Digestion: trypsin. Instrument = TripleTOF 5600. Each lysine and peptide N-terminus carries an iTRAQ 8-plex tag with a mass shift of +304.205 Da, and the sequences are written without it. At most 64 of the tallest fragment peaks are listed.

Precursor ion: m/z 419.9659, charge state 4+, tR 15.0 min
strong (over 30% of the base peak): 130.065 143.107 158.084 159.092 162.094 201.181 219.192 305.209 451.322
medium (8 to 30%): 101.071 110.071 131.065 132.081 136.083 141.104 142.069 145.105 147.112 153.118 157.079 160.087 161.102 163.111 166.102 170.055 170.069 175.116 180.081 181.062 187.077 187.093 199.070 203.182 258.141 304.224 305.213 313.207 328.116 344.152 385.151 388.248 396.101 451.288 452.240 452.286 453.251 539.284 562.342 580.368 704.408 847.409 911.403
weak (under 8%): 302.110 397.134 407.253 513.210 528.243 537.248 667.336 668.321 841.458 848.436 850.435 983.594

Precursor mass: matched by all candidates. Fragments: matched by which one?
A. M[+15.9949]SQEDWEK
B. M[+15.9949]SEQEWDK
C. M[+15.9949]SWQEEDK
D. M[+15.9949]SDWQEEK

Candidate A, M[+15.9949]SQEDWEK. Matched b and y fragment ions: 6 for A, 4 for B, 3 for C and 4 for D.

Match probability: 0.99
Ion assignments: y1 at 451.322; y2 at 580.368; b1 at 452.240; b2 at 539.284; b3 at 667.336; b5 at 911.403; y2-H2O at 562.342; b5-CH4SO at 847.409; Q immonium at 101.071; W immonium at 159.092; intact tag at 305.213